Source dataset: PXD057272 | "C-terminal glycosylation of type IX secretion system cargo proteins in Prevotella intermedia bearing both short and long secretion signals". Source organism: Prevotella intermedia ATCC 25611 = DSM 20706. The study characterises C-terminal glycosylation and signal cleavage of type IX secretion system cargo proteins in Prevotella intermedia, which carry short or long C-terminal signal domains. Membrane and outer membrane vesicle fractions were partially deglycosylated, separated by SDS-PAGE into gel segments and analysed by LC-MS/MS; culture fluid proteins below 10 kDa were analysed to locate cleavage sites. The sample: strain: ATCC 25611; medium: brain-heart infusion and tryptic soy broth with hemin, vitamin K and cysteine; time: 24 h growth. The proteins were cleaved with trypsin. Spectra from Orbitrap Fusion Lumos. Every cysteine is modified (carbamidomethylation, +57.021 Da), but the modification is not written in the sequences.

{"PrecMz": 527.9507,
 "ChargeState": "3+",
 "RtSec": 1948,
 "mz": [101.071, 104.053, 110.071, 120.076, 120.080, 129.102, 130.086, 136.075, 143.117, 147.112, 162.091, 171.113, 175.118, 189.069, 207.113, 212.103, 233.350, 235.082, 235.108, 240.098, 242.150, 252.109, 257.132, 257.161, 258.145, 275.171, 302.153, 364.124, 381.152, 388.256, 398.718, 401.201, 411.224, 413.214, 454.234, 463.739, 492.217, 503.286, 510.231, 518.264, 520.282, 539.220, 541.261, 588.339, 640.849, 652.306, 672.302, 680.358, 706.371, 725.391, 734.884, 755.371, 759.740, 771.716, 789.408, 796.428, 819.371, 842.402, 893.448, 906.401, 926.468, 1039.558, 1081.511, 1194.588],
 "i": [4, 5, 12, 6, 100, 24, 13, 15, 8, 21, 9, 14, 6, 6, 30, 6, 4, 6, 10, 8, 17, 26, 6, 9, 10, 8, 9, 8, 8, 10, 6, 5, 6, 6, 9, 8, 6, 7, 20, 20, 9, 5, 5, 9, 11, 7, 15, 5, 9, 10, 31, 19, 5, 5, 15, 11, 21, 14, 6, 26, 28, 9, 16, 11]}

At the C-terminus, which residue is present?
K, lysine.

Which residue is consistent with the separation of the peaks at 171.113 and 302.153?
Subtraction gives 131.040, which matches the residue mass of methionine (M) (131.040).

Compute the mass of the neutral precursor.
1580.830 Da, the result of (m/z minus 1.00728) times 3.

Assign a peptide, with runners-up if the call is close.
IGMLQLHNTADIQK (99%)

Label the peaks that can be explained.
[(147.112, "y1"), (275.171, "y2"), (388.256, "y3"), (503.286, "y4"), (789.408, "y7"), (926.468, "y8"), (463.739, "y8^2+"), (1039.558, "y9"), (520.282, "y9^2+"), (640.849, "y11^2+"), (706.371, "y12^2+"), (734.884, "y13^2+"), (171.113, "b2"), (302.153, "b3"), (1194.588, "b11"), (129.102, "y1-H2O"), (130.086, "y1-NH3"), (257.161, "y2-H2O"), (258.145, "y2-NH3"), (143.117, "a2"), (401.201, "int TADI"), (101.071, "imm Q"), (104.053, "imm M"), (110.071, "imm H")]

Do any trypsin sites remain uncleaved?
Missed cleavages: none.

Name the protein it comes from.
Acyltransferase (CTI18_07255, A0A2G8IC95), residues 6 to 19; the same sequence is also encoded elsewhere (other genes: 13).

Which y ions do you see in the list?
y1, y2, y3, y4, y7, y8, y9, y11, y12 and y13.

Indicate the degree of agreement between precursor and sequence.
The error is -2.6 ppm, given a calculated m/z of 527.9521.